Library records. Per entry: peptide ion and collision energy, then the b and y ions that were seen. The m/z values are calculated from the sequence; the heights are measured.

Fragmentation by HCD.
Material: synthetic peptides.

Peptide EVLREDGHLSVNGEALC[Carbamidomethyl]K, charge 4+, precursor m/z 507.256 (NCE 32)
(147.113,19) y1,
(210.617,3) y3++,
(229.118,4) b2,
(246.136,13) y4++,
(307.143,92) y2,
(420.228,61) y3,
(445.724,31) y8++,
(468.730,39) b8++,
(489.240,2) y9++,
(491.265,100) y4,
(525.272,21) b9++,
(545.782,6) y10++,
(568.788,36) b10++,
(618.323,11) b11++,
(620.307,12) y5,
(627.346,5) b5,
(675.344,16) b12++,
(677.329,18) y6,
(703.855,33) b13++,
(742.373,11) b6,
(768.376,7) b14++,
(791.372,4) y7,
(799.394,8) b7,
(936.453,13) b8,
(1049.537,5) b9

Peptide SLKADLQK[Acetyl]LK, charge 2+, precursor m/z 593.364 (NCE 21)
(147.113,7) y1,
(201.123,20) b2,
(260.197,4) y2,
(329.218,6) b3,
(400.255,13) b4,
(430.302,5) y3,
(463.769,6) b8++,
(493.306,100) y8++,
(520.311,2) b9++,
(549.848,6) y9++,
(558.361,6) y4,
(671.445,9) y5,
(756.425,2) b7,
(786.472,16) y6,
(857.509,38) y7,
(926.531,3) b8,
(985.604,10) y8,
(1039.615,5) b9

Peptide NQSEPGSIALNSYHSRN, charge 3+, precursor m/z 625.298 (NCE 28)
(133.061,8) y1,
(243.109,31) b2,
(289.162,1) y2,
(330.141,5) b3,
(338.662,1) y5++,
(376.194,5) y3,
(439.199,2) y7++,
(459.183,4) b4,
(495.741,2) y8++,
(513.253,7) y4,
(531.260,6) y9++,
(587.802,3) y10++,
(631.318,4) y11++,
(659.829,4) y12++,
(676.316,3) y5,
(708.355,100) y13++,
(763.348,7) y6,
(772.876,9) y14++,
(816.392,26) y15++,
(877.391,10) y7,
(990.475,7) y8,
(1061.512,9) y9,
(1174.596,1) y10